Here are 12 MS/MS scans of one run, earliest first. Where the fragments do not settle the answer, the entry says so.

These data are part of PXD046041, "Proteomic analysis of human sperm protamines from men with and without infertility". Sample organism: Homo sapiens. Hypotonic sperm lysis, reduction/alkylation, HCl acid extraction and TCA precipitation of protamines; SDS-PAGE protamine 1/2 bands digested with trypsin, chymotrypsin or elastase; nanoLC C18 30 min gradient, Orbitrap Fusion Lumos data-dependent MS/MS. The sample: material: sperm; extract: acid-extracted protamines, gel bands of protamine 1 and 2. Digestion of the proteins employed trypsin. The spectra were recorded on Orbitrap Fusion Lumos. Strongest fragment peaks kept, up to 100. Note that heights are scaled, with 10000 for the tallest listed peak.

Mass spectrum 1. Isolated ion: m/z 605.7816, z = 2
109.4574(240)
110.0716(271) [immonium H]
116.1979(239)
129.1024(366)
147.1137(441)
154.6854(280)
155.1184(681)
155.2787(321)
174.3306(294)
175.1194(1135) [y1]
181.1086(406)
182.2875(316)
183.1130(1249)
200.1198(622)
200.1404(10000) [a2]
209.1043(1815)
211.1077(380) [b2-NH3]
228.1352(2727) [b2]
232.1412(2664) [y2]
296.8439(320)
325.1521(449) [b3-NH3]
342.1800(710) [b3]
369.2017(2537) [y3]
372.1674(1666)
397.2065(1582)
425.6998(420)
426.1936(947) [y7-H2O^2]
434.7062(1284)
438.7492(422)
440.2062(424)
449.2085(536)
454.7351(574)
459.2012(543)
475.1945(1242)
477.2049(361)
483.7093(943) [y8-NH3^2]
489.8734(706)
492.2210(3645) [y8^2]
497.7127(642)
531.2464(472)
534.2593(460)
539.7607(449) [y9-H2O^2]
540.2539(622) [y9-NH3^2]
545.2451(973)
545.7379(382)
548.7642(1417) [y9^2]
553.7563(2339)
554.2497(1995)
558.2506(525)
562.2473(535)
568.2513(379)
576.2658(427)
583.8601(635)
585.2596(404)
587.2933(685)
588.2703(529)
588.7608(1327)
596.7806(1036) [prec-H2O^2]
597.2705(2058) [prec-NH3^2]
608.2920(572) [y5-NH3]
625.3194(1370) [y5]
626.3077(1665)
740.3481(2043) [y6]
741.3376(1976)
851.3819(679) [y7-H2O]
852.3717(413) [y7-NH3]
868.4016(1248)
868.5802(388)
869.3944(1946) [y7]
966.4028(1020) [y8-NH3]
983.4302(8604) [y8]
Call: NLNQ(deam)DQQHGR
Match confidence: 40%
Not ruled out: NLNQDQ(deam)QHGR (prob. 35%); NLNQDQQ(deam)HGR (prob. 20%)
The peaks do not settle the modification site.
Source protein: Semenogelin-1 (SEMG1, P04279)
Location: 272-281

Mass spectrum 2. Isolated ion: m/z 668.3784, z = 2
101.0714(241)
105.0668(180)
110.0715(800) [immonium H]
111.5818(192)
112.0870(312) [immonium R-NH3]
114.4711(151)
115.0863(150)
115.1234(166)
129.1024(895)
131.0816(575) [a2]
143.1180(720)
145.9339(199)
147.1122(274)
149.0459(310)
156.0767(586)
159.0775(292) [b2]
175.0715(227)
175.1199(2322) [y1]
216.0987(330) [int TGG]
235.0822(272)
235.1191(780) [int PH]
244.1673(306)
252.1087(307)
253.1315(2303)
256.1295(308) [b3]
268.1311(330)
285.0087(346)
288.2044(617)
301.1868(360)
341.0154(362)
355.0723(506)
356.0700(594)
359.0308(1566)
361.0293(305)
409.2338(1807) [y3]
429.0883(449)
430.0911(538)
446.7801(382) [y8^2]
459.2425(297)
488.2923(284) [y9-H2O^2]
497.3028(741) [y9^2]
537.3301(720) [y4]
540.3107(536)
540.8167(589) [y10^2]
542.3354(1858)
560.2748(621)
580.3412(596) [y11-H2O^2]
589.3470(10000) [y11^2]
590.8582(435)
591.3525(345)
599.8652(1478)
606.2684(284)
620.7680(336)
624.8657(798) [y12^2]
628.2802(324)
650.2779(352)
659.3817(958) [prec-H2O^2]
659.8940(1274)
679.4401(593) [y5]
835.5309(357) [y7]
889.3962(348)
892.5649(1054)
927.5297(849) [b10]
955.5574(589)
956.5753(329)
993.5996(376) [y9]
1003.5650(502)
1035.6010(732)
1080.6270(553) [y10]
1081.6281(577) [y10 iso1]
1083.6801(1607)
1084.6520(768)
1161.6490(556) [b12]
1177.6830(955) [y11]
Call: SAPSTGGVK(me)KPHR
Match confidence: 85%
Modified residues: methylation on K9
Formula: C57H98N20O17
Calculated mass: 1334.7419 Da
Intensity explained: 50%
Source protein: Histone H3.3 (H3-3A, P84243)
Location: 29-41

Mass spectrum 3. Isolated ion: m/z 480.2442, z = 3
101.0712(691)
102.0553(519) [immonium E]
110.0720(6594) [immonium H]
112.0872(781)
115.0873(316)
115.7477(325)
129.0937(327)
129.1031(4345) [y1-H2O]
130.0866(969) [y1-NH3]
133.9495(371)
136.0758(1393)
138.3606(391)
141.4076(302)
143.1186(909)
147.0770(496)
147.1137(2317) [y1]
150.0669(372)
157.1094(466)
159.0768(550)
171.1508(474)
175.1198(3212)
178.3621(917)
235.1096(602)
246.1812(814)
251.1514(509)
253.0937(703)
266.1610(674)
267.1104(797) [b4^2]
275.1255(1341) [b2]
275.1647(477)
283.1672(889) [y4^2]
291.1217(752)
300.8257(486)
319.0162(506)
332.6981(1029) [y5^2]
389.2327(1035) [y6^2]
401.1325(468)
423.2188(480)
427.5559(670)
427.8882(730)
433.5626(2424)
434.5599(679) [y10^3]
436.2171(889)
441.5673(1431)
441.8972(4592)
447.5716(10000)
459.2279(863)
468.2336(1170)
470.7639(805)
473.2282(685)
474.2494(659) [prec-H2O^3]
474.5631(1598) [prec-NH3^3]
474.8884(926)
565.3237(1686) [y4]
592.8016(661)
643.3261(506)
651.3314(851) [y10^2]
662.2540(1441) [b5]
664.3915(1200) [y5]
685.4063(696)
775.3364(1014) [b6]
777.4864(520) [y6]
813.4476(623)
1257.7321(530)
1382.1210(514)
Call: HHEEEIVH(ox)HKK
Match confidence: 35%
Not ruled out: HHEEEIVHH(ox)KK (prob. 35%)
The peaks do not settle the modification site.

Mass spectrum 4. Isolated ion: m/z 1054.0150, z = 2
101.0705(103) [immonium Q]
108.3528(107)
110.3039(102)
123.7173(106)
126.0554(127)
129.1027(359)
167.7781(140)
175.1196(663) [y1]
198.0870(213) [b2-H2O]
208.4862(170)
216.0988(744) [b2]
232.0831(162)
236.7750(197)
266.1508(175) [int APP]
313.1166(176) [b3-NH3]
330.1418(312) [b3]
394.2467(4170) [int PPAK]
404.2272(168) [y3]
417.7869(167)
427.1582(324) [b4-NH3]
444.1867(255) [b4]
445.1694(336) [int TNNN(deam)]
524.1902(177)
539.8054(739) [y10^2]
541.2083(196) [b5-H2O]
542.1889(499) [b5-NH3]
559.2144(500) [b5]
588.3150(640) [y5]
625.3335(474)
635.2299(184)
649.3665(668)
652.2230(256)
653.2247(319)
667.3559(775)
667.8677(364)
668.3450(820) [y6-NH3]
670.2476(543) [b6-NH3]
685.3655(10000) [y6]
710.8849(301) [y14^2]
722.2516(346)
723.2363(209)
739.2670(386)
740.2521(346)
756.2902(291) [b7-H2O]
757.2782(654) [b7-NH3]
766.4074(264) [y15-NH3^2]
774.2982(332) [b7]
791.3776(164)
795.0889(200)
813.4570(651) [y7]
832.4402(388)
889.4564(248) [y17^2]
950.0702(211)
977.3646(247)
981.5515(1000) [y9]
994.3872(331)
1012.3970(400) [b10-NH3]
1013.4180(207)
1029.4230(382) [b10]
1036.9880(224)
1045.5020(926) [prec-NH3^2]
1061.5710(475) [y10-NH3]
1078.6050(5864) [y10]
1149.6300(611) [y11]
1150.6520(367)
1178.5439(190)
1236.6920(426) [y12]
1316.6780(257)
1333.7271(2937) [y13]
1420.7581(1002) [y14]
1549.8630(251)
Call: NTNNN(deam)QSPSAPPAKPPSTQR
Match confidence: 90%
Not ruled out: NTNN(deam)NQSPSAPPAKPPSTQR (prob. 5%)
The peaks do not settle the modification site.
Modified residues: deamidation on N5
Formula: C86H139N29O33
Calculated mass: 2106.0090 Da
Intensity explained: 81%
Source protein: A-kinase anchor protein 4 (AKAP4, Q5JQC9)
Location: 184-203

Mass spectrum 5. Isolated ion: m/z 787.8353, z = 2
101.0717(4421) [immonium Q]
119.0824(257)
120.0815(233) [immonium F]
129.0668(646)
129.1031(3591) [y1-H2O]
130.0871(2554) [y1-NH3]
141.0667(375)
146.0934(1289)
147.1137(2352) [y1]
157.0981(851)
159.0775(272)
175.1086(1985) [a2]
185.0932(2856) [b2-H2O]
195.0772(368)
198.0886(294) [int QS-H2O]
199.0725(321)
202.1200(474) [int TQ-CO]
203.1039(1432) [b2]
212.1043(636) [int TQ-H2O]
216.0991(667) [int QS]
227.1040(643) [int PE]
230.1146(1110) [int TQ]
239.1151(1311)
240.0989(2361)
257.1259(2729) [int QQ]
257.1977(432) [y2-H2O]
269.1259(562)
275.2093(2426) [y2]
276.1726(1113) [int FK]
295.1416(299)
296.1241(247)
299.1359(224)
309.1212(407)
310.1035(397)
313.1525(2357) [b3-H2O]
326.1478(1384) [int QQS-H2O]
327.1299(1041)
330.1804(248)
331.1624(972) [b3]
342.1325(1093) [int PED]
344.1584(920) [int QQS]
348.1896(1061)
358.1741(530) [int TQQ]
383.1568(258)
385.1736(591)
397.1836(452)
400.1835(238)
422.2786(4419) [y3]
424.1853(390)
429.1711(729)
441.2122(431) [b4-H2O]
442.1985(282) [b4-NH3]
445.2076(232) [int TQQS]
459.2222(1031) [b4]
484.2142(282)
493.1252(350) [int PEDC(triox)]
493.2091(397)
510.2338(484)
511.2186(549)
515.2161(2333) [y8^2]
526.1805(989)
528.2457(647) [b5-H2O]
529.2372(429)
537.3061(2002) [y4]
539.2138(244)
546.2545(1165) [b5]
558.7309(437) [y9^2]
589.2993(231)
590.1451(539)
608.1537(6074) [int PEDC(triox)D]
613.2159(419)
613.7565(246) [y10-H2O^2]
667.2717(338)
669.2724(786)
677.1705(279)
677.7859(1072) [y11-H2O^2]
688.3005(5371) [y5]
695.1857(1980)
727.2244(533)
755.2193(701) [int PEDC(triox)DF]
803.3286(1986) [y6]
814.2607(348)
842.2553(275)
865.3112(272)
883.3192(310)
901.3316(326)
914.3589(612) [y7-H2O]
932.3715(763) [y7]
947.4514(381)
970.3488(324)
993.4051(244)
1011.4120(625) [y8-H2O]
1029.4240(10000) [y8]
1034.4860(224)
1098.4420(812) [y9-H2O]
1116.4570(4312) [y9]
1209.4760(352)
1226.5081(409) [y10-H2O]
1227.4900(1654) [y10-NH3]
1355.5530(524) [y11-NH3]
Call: TTQQSPEDC(triox)DFKK
Match confidence: 90%
Modified residues: trioxidation on C9
Formula: C63H99N17O28S
Calculated mass: 1573.6566 Da
Intensity explained: 76%
Source protein: Cathelicidin antimicrobial peptide (CAMP, P49913)
Location: 89-101

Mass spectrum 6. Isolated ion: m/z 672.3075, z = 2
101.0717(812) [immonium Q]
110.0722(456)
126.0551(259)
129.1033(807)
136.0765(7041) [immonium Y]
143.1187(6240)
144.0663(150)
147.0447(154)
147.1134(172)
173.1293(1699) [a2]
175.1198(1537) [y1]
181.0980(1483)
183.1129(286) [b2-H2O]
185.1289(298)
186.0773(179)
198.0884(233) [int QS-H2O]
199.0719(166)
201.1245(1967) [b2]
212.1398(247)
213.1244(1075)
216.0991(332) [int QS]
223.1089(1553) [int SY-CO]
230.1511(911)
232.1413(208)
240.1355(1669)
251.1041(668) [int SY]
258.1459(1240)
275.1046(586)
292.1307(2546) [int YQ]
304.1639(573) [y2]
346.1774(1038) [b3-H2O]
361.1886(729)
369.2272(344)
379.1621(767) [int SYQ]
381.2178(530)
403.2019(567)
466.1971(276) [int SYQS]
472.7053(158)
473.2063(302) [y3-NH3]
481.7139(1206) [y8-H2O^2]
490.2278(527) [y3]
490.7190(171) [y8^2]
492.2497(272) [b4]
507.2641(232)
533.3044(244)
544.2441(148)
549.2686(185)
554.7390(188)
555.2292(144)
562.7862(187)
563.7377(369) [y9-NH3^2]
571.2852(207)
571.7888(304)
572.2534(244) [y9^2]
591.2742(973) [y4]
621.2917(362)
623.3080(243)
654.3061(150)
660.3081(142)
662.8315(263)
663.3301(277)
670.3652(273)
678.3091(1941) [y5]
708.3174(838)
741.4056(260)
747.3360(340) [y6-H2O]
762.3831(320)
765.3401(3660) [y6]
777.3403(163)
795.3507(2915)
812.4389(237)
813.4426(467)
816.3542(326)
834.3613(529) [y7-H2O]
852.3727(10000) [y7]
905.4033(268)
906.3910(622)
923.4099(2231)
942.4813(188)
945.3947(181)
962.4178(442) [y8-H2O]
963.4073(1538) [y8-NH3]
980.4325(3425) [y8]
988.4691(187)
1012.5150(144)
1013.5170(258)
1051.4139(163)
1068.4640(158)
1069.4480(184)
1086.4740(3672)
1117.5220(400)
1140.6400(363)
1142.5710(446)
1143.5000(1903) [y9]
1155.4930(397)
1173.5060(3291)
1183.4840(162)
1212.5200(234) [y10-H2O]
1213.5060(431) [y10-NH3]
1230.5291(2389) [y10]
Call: ISYQSSSTE(cam)ER
Match confidence: 50%
Not ruled out: ISYQSSSTEE(cam)R (prob. 25%)
The peaks do not settle the modification site.

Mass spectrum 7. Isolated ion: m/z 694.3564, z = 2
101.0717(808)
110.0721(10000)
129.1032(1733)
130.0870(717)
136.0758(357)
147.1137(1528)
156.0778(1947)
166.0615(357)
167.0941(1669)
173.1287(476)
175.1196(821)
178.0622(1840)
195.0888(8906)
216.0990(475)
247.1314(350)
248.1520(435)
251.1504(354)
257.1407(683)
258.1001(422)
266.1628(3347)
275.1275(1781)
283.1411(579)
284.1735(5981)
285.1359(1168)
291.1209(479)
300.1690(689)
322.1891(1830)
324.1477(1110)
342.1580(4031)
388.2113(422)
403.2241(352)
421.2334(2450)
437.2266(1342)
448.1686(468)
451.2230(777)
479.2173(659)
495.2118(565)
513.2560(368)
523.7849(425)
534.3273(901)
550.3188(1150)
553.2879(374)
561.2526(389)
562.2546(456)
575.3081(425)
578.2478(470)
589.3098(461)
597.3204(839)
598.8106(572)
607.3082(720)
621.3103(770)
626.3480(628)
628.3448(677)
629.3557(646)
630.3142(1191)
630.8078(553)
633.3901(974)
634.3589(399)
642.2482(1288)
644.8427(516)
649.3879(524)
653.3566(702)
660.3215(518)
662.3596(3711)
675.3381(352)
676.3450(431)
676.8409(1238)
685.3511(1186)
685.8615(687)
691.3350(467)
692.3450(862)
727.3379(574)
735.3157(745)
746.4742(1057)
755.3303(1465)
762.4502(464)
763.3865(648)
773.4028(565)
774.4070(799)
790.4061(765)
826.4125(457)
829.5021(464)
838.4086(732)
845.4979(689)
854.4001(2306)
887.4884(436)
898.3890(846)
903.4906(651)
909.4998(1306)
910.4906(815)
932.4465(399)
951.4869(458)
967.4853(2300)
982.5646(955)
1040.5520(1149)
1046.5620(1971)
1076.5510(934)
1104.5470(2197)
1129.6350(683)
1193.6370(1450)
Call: not identified

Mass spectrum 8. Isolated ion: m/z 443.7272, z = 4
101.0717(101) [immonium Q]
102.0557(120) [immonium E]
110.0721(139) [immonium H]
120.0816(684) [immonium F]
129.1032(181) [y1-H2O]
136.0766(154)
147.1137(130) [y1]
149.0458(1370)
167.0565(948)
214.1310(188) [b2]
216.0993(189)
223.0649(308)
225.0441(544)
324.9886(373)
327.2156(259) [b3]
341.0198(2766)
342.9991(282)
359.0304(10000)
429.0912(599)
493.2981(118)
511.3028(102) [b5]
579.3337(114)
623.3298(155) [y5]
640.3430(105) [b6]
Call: GRLPSEFSQFPH(cam)GQK
Match confidence: 35%

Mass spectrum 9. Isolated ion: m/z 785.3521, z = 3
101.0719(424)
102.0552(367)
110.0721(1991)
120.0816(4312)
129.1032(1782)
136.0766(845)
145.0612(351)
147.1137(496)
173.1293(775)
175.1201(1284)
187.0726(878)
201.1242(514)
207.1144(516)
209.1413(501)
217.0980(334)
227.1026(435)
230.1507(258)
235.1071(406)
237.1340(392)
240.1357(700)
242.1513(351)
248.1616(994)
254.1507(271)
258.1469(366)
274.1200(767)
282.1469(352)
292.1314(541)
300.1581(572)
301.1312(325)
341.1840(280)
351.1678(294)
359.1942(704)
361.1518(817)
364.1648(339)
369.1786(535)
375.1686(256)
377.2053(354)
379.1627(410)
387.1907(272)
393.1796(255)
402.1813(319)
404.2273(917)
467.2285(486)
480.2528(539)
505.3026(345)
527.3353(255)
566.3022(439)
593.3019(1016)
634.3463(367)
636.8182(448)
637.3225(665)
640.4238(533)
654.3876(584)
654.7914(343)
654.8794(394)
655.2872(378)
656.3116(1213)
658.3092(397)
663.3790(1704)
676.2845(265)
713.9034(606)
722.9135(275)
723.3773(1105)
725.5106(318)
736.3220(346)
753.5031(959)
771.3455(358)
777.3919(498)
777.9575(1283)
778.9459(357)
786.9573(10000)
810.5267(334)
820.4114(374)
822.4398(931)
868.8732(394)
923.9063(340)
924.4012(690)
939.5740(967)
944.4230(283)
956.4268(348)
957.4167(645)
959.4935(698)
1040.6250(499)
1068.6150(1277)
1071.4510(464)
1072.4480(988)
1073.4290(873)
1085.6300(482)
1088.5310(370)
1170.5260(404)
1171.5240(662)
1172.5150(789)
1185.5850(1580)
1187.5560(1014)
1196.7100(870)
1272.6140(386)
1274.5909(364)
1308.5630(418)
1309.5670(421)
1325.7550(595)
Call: not identified

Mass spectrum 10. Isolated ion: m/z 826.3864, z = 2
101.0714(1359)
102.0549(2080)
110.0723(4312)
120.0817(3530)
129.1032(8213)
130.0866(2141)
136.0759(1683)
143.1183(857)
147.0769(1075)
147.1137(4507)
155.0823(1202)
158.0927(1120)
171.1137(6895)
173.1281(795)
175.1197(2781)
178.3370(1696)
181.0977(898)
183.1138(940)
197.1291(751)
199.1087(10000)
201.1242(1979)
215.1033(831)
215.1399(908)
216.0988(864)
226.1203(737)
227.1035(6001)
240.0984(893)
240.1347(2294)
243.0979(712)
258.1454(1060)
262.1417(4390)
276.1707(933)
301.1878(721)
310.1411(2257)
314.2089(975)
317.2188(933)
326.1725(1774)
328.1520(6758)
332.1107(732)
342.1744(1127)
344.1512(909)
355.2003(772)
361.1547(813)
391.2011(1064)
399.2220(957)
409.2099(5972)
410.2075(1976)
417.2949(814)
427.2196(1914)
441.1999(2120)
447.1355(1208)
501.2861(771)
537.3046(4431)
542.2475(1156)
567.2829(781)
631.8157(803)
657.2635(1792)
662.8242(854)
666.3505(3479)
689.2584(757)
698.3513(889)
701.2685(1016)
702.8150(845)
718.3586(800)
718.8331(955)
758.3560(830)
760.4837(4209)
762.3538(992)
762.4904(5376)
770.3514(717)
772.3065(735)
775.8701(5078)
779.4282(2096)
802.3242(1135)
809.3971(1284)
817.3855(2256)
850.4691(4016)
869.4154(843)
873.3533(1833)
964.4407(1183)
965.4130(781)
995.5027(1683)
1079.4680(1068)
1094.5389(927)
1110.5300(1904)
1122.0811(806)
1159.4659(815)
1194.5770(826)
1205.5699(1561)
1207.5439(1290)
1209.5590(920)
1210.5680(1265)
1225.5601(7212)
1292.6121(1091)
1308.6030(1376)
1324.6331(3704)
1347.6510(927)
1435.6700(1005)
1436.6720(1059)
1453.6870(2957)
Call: no reliable match

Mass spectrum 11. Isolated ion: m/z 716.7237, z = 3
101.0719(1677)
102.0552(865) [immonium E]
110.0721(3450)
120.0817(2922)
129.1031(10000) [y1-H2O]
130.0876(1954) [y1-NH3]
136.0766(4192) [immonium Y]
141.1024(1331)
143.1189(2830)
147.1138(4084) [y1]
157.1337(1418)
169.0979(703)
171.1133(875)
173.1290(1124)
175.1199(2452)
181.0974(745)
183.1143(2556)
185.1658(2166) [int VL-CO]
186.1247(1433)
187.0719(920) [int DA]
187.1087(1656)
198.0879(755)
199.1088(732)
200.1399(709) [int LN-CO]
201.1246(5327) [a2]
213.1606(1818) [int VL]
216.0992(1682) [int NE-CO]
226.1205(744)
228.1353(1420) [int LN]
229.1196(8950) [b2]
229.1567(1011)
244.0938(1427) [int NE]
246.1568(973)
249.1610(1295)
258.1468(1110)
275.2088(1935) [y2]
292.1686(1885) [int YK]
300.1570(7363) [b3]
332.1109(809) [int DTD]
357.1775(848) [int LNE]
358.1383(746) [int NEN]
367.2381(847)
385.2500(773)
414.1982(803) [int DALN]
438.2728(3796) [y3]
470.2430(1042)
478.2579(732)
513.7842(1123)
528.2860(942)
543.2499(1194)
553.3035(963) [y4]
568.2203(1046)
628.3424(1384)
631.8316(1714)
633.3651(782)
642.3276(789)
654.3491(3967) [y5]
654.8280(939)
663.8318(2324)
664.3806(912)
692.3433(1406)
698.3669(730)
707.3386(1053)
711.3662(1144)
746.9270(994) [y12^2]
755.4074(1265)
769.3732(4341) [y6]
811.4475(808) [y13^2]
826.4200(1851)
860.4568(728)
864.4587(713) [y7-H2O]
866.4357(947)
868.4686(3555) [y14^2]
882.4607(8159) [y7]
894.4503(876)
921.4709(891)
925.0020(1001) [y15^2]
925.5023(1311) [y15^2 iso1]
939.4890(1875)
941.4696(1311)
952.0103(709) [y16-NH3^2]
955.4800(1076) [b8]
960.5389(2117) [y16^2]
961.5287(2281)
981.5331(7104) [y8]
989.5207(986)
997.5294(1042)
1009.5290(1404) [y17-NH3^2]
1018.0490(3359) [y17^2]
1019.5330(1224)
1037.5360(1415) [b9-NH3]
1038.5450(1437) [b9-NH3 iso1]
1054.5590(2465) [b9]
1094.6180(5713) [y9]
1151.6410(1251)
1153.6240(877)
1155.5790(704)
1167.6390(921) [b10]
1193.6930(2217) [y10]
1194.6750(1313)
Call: IDALNENK(cam)VLVLDTDYKK
Match confidence: 55%
Not ruled out: IDALNE(cam)NKVLVLDTDYKK (prob. 20%)
The peaks do not settle the modification site.

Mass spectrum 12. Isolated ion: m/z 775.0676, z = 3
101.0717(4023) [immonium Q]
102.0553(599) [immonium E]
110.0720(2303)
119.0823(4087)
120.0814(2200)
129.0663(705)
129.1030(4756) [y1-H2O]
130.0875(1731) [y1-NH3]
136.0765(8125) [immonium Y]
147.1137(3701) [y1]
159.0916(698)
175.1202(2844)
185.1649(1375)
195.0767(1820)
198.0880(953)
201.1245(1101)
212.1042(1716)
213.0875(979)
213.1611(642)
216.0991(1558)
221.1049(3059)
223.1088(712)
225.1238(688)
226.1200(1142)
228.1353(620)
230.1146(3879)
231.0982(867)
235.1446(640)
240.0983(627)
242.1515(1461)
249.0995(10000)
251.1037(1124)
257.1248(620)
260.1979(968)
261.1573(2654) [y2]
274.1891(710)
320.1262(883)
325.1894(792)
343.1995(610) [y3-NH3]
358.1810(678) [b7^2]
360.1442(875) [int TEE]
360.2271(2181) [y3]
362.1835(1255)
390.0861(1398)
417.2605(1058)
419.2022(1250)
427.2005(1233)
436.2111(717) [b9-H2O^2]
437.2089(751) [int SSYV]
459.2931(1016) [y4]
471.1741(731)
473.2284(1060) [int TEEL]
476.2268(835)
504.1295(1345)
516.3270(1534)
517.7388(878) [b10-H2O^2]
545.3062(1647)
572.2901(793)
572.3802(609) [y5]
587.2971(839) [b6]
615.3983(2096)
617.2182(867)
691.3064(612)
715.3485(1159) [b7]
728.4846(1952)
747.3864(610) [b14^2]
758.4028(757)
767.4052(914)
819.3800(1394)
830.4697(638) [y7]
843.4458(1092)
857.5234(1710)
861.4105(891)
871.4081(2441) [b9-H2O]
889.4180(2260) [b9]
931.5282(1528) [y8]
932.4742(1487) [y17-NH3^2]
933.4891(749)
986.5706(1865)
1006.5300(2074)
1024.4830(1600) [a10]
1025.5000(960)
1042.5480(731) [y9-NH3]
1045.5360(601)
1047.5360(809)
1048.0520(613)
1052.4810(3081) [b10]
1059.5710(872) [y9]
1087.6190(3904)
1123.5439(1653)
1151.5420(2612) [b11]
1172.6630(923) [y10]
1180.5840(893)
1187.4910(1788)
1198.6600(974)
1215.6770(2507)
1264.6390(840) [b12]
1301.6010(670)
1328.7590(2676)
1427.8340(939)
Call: RTQGGSQSSYVLQTEELVVNK
Match confidence: 99%
Modified residues: none
Formula: C98H163N29O36
Calculated mass: 2322.1816 Da
Intensity explained: 36%
Source protein: Semenogelin-2 (SEMG2, Q02383)
Location: 185-205